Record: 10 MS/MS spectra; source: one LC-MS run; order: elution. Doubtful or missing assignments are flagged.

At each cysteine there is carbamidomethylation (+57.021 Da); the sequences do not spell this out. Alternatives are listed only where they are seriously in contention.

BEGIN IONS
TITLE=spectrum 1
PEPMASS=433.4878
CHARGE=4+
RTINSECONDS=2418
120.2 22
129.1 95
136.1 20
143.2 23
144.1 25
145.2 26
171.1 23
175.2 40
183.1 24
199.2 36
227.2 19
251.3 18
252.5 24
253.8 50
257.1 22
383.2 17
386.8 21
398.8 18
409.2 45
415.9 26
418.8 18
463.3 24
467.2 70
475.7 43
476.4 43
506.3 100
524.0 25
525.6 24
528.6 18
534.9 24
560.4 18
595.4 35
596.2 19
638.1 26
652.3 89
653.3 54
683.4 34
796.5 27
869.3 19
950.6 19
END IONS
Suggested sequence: GAGVTAVEIHLSNVHAR
Probability: 99%
Competing matches: none close
Bond coverage: 9 of 16
Annotation:
y1	175.2
y3	383.2
y6	683.4
y7	796.5
y7^2+	398.8
y8^2+	467.2
y9^2+	524.0
y11^2+	638.1
b2	129.1
b4^2+	143.2

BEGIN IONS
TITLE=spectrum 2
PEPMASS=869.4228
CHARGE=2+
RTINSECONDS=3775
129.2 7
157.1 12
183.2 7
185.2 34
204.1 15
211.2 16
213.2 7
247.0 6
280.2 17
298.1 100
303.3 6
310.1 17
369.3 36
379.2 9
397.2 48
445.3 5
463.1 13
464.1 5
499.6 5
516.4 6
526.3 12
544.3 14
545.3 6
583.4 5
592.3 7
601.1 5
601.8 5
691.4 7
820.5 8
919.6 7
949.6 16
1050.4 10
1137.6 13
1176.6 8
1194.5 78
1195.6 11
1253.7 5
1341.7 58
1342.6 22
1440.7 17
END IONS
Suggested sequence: SPLVFGSTEEVECVGK
Probability: 99%
Competing matches: none close
Bond coverage: 13 of 15
Annotation:
y2	204.1
y3	303.3
y4	463.1
y5	592.3
y6	691.4
y7	820.5
y8	949.6
y9	1050.4
y10	1137.6
y11	1194.5
y12	1341.7
y13	1440.7
b2	185.2
b3	298.1
b4	397.2
b5	544.3
y1-H2O	129.2
y4-H2O	445.3
y11-H2O	1176.6
b3-H2O	280.2
b4-H2O	379.2
b5-H2O	526.3
b6-H2O	583.4
a2	157.1
a4	369.3
a5	516.4
y4 M+1	464.1
b5 M+1	545.3
y11 M+1	1195.6
y12 M+1	1342.6

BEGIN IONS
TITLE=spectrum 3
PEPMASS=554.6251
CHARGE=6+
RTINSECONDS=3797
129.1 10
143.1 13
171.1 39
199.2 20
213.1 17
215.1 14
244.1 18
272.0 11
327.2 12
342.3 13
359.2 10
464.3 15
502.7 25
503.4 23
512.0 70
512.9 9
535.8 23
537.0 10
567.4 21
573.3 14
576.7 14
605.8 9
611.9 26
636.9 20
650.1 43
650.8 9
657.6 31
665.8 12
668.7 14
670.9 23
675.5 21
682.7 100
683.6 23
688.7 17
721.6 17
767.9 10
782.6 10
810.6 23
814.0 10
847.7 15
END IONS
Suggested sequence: VVIGADQVLECEGQVFHKPADLAAAHAHLAR
Probability: 90%
Competing matches: none close
Bond coverage: 5 of 30
Annotation:
y3	359.2
y5	567.4
y14^2+	721.6
b2	199.2
b8	782.6
a2	171.1
y3-NH3 or b7^2+	342.3
y13^2+ or b12^2+	657.6
y19^3+ or b18^3+	670.9

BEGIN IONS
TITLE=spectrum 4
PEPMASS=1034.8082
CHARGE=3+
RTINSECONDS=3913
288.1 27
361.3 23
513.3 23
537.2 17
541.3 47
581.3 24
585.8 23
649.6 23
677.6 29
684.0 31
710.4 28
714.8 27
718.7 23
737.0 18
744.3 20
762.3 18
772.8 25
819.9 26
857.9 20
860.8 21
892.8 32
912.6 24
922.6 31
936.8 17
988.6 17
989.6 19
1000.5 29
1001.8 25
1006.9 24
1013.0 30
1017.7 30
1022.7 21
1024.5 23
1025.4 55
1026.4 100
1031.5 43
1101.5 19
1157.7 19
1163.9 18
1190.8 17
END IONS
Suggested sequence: MDREPQITADSALVNDASSTGFSQGYEGR
Probability: 60%
Competing matches: none close
Annotation:
y3	361.3
y5	581.3
y9	1000.5
y10	1101.5
b10	1157.7
b13^2+	714.8
b19^2+	1001.8
b9-H2O	1024.5

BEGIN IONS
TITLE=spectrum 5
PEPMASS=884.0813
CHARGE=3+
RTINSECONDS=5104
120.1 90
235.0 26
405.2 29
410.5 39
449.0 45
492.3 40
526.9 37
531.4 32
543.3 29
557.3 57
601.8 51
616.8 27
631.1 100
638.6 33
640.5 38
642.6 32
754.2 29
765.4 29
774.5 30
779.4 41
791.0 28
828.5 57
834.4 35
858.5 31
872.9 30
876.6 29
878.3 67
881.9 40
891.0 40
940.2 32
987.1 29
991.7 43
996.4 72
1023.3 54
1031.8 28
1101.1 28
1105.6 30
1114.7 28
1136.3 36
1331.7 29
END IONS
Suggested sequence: EAGARPDWMVFALTNDTDEQIDR
Probability: 90%
Competing matches: none close
Bond coverage: 7 of 22
Annotation:
y4	531.4
y7	876.6
y8	991.7
y9	1105.6
b10^2+	557.3
b11^2+	631.1
b12	1331.7
b18-H2O^2+	987.1
b18^2+ or b9-H2O	996.4
p-H2O^3+	878.3
imm F	120.1

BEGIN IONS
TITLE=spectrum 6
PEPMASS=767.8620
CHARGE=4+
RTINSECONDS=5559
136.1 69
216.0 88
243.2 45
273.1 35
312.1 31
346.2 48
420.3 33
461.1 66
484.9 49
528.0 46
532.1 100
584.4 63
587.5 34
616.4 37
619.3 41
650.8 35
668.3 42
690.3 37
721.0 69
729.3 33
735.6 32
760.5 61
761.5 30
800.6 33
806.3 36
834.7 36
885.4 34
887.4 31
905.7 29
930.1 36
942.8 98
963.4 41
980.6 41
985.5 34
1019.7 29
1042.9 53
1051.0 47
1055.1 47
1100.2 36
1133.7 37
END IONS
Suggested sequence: SQTGRDDPQSLDSQLCFAVYAAAHAFGR
Probability: 90%
Competing matches: none close
Bond coverage: 11 of 27
Annotation:
y5	587.5
y7	729.3
y8	800.6
y9	963.4
y11	1133.7
y13^2+	721.0
y16^2+	885.4
y17^2+	942.8
y19^2+	1042.9
b2	216.0
b7	760.5
b9	985.5
b12^2+	650.8
imm Y	136.1
b7 M+1	761.5

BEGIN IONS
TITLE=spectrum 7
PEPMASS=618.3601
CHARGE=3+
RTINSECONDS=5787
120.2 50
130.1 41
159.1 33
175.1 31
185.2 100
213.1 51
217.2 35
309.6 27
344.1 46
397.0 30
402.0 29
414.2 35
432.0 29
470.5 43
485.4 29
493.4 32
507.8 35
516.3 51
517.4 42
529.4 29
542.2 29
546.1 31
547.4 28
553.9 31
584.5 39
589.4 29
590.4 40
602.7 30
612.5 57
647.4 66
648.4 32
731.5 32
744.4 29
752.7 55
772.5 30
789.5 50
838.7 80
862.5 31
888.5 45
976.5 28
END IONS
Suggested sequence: IVVDLTGPAVVEAIETVK
Probability: 90%
Competing matches: none close
Bond coverage: 4 of 17
Annotation:
y5	589.4
y7	789.5
y8	888.5
b2	213.1
y9-H2O^2+	485.4
a2	185.2
p-H2O^3+	612.5

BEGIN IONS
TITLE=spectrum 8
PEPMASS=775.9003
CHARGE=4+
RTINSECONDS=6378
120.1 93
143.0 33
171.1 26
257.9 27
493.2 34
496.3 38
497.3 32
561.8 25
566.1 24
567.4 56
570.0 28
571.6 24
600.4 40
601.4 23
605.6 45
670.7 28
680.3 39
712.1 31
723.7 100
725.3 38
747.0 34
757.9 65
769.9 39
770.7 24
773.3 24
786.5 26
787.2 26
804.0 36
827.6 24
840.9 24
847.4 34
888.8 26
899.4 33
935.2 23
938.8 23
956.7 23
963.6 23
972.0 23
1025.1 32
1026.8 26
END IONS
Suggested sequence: AVDAFPVREVIDTTGAGDLFAAGFLAGYTR
Probability: 90%
Competing matches: none close
Bond coverage: 9 of 29
Annotation:
y4	496.3
y5	567.4
y6	680.3
y7	827.6
y10	1026.8
b2	171.1
b9^2+	493.2
b14^2+	757.9
b15^2+	786.5
a2	143.0
imm F	120.1

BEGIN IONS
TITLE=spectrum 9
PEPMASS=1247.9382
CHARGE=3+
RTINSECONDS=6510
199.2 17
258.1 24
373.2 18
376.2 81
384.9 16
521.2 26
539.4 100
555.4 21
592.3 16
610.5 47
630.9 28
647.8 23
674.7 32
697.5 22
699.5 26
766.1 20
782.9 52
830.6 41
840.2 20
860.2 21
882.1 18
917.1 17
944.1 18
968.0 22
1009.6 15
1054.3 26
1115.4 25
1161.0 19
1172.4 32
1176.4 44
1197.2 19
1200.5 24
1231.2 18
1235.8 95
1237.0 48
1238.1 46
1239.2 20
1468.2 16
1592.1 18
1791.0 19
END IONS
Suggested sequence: ASSFFDFYAHDFEIIGSSLGSDLPSTNLLAYTQK
Probability: 60%
Competing matches: none close
Annotation:
y3	376.2
y4	539.4
y5	610.5
y11	1235.8
b13^2+	782.9
b15	1791.0
y5-H2O	592.3
b17^2+ or y19-H2O^2+	968.0
y11 M+1	1237.0

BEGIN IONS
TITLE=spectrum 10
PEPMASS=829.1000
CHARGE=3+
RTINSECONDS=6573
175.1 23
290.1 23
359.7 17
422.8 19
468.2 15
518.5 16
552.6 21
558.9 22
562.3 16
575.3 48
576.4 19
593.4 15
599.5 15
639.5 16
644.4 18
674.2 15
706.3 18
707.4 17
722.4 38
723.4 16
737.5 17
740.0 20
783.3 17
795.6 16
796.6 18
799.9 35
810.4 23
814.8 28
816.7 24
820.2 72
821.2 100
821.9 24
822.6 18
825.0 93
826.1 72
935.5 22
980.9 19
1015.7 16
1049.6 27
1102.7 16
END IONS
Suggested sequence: GHLLADVSCVLGTLDIVFGEVDR
Probability: 90%
Competing matches: none close
Bond coverage: 9 of 22
Annotation:
y1	175.1
y2	290.1
y4	518.5
y5	575.3
y6	722.4
y7	821.2
y9	1049.6
y22^3+	810.4
b7	706.3
b9-H2O	935.5
y5 M+1	576.4
y6 M+1	723.4

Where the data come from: The sample was sourced from Methylorubrum extorquens PA1. The protein sample was treated with trypsin for digestion. The fragmentation method was HCD, and the measurements were made on Orbitrap Fusion. Fragment masses are of low resolution, good to about 0.5 m/z.